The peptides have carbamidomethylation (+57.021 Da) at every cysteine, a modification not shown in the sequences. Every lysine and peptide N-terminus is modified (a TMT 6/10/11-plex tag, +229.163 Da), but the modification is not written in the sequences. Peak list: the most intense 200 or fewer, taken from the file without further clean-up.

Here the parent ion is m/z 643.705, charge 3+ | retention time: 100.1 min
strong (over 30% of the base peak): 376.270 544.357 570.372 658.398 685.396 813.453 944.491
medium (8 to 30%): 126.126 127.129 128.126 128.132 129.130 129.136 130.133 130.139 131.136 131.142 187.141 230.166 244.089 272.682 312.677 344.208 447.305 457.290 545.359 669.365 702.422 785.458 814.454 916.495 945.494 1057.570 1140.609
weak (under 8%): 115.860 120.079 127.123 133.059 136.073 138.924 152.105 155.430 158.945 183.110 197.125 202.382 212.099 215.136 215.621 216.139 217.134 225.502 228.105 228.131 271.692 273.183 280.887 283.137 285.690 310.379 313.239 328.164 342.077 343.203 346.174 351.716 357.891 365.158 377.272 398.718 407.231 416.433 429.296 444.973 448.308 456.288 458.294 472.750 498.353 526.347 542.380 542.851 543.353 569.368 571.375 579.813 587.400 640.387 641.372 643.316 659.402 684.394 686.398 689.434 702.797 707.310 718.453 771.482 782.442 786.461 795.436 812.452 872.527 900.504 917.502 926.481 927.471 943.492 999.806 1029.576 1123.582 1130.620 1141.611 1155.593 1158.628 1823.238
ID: NLIN[Deamidated]QMLTINPAK
ID confidence: firm
Modifications: deamidation on N4; Elemental formula: C80[13C]8H151N19[15N]2O24S; Theoretical neutral mass: 1928.1171 Da; Bonds covered: 12 of 12; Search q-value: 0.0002; Observed mass: 1928.093 Da; Residues the ladder does not order: none
Annotated peaks: 376.270 is y1+; 447.305 is y2+; 544.357 is y3+; 272.682 is y3++; 658.398 is y4+; 771.482 is y5+; 872.527 is y6+; 344.208 is b1+; 457.290 is b2+; 570.372 is b3+; 685.396 is b4+; 813.453 is b5+; 944.491 is b6+; 1057.570 is b7+; 1158.628 is b8+; 526.347 is y3-H2O+; 640.387 is y4-H2O+; 641.372 is y4-NH3+; 795.436 is b5-H2O+; 926.481 is b6-H2O+; 927.471 is b6-NH3+; 1140.609 is b8-H2O+; 429.296 is a2+; 542.380 is a3+; 785.458 is a5+; 916.495 is a6+; 1029.576 is a7+; 1130.620 is a8+; 187.141 is int LT-CO; 197.125 is int LT-H2O; 212.099 is int NP; 215.136 is int LT; 228.131 is int IN; 244.089 is int N[Deamidated]Q; 283.137 is int NPA; 328.164 is int MLT-H2O; 346.174 is int MLT; 230.166 is cleaved tag; 126.126 is tag reporter; 127.123 is tag reporter; 127.129 is tag reporter; 128.126 is tag reporter; 128.132 is tag reporter; 129.130 is tag reporter; 129.136 is tag reporter; 130.133 is tag reporter; 130.139 is tag reporter; 131.136 is tag reporter; 131.142 is tag reporter; 216.139 is int LT M+1; 273.183 is y3++ M+1; 377.272 is y1+ M+1; 448.308 is y2+ M+1; 458.294 is b2+ M+1; 545.359 is y3+ M+1; 571.375 is b3+ M+1; 659.402 is y4+ M+1; 686.398 is b4+ M+1; 786.461 is a5+ M+1; 814.454 is b5+ M+1; 917.502 is a6+ M+1; 945.494 is b6+ M+1; 1141.611 is b8-H2O+ M+1

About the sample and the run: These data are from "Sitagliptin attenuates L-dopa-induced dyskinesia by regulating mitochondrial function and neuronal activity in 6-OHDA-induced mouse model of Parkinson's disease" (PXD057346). Organism(s): Mus musculus. Recorded for this sample: run type: fraction series; material: striatum; mixed conditions: vehicle + L-dopa and sitagliptin + L-dopa; fraction: fraction 01. Enzyme: trypsin. Fragmentation by HCD; spectra measured on Orbitrap Exploris 240.